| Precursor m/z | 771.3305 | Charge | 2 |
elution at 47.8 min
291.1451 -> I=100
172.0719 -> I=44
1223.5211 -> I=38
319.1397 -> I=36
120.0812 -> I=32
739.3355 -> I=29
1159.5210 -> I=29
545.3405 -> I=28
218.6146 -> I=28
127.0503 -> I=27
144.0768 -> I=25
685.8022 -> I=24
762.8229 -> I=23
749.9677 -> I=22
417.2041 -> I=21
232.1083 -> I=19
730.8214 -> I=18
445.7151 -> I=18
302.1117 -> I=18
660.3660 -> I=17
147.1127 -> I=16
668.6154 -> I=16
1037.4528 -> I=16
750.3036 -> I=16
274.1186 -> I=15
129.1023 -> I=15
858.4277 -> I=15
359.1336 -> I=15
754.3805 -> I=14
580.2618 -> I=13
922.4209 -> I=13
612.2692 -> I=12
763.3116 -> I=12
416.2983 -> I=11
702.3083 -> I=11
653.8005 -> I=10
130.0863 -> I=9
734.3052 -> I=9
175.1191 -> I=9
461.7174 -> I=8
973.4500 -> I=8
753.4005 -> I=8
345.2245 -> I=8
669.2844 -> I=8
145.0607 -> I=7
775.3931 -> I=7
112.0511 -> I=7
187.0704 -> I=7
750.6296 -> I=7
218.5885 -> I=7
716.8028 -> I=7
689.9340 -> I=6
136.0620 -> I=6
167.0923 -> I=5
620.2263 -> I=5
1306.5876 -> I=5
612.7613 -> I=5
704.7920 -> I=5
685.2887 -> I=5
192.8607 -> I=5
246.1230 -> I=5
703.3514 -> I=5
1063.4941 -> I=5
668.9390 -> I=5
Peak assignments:
- 147.1127: y1 +K
- 416.2983: y3 +RL
- 545.3405: y4 +E
- 660.3660: y5 +D
- 775.3931: y6 +D
- 922.4209: y7 +M[Oxidation]
- 461.7174: y7++
- 1037.4528: y8 +D
- 1223.5211: y10 +GE
- 612.2692: y10++
- 685.8022: y11++ +F
- 172.0719: b1 +[Carbamidomethyl]-N
- 319.1397: b2 +F
- 620.2263: b5 +GED
- 129.1023: y1-H2O
- 130.0863: y1-NH3
- 858.4277: y7-CH4SO
- 1159.5210: y10-CH4SO
- 580.2618: y10-CH4SO++
- 1306.5876: y11-CH4SO
- 653.8005: y11-CH4SO++
- 302.1117: b2-NH3
- 359.1336: b3-NH3
- 144.0768: a1
- 291.1451: a2
- 739.3355: precursor-CH4SO++
- 762.8229: precursor-NH3++
- 187.0704: int. GE
- 120.0812: F immonium
Sequence: [Carbamidomethyl]-NFGEDM[Oxidation]DDERLK
Conf.: 80%

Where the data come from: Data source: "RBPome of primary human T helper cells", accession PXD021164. Sample from Homo sapiens. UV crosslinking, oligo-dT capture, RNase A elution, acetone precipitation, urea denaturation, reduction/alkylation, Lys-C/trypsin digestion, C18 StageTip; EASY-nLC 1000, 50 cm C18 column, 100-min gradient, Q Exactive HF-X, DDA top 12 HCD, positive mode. Conditions of this sample: material: CD4+ T helper cells (TH0 culture); treatment: UV crosslinking; extract: oligo-dT RNA interactome capture eluate, RNase treated. The protein sample was treated with trypsin for digestion. Fragmentation used: HCD.